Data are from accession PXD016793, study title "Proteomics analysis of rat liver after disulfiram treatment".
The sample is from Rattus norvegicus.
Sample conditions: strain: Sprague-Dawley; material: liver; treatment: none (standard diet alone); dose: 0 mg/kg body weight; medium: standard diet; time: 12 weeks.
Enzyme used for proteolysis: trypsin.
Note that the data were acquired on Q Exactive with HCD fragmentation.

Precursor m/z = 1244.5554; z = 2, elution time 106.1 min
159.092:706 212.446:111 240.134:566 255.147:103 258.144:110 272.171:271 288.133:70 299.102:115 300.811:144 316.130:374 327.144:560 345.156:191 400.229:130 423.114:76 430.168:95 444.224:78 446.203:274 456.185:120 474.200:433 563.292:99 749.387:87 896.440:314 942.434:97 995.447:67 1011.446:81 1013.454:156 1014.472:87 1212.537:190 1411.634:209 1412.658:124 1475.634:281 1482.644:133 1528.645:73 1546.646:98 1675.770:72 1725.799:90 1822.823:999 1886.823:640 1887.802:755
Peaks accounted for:
  159.092 immonium W
  240.134 internal EK-H2O
  255.147 y(2)-NH3
  258.144 internal EK
  272.171 y(2)
  288.133 internal TW
  316.130 internal WE
  327.144 b(3)-H2O
  345.156 b(3)
  400.229 y(3)
  444.224 internal WEK
  446.203 a(4)
  456.185 b(4)-H2O
  474.200 b(4)
  563.292 y(4)
  749.387 y(5)
  896.440 y(6)
  942.434 b(9)
  995.447 b(10)-H2O
  1013.454 b(10)
  1411.634 y(11)-CH4SO
  1475.634 y(11)
  1528.645 y(12)-H2O
  1822.823 y(16)-CH4SO
  1886.823 y(16)
Putative peptide: GTWEKPGGEAPM[Oxidation]GYDFWYQPR (99%)
Molecular formula: C115H154N28O33S | Calculated mass: 2487.0954 Da | Precursor error: +0.3 ppm | Bond coverage: 10 of 20 | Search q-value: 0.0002 | Protein match: Methanethiol oxidase (Selenbp1, Q8VIF7) | Residues: 175-195 | Observed mass: 2487.096 Da